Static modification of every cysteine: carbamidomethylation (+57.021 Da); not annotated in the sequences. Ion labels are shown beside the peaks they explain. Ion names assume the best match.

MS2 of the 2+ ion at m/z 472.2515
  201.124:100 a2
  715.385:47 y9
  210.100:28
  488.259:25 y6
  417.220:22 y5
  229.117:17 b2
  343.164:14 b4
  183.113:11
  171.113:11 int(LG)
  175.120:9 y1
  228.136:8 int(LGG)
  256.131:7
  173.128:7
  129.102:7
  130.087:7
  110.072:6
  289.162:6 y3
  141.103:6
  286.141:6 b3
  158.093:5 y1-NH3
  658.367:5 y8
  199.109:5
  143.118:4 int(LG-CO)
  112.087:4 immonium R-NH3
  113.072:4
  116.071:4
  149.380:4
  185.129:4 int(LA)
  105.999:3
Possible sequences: {"DLGGLAGAGGR": "confident, 99%"}
Modifications: none
Theoretical neutral mass: 942.4883 Da
Share of listed intensity explained: 74%
Protein match: Putative tyrosine-protein phosphatase H16_A0669 (H16_A0669, P40289)

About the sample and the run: Species: Cupriavidus necator H16. Recorded for this sample: strain: Re2058/pCB113 (derived from H16); material: promoter pull-down eluate from crude protein extract; medium: mineral salts medium with canola oil and urea; treatment: promoter DNA pull-down. The digesting enzyme was trypsin. MS/MS acquired on Q Exactive HF. Fragment m/z values are singly charged equivalents where a charge could be assigned, and as recorded otherwise.